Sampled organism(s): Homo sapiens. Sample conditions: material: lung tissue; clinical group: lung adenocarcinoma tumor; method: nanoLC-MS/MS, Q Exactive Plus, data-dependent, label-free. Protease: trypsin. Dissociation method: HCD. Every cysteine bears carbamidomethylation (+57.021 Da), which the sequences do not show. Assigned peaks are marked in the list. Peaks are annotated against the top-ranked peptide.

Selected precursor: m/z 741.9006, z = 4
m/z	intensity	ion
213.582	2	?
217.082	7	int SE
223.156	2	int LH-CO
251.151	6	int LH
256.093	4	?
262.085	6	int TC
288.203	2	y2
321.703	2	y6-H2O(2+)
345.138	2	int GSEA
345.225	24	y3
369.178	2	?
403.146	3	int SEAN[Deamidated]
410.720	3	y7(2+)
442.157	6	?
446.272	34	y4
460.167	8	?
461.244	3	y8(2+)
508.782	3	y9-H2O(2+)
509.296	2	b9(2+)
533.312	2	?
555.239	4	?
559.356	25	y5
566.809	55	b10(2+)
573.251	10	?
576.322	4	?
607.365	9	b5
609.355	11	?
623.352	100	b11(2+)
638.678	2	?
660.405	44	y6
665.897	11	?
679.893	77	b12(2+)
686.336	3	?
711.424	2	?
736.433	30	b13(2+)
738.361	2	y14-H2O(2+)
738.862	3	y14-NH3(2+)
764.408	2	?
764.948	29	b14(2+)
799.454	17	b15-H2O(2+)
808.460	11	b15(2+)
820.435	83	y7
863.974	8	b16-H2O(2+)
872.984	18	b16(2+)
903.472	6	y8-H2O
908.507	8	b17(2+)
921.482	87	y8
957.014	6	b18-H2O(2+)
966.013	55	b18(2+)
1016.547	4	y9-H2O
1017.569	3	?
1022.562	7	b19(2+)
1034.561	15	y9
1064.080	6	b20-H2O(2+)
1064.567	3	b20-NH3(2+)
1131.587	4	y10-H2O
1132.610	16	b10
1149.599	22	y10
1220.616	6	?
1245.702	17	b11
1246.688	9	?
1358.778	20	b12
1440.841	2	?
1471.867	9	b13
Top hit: LSLHRPALEDLLLGSEAN[Deamidated]LTCTLTGLR (confident, 99%)
Molecular formula: C128H218N36O42S
Explained intensity: 91%
Bonds covered: 18 of 26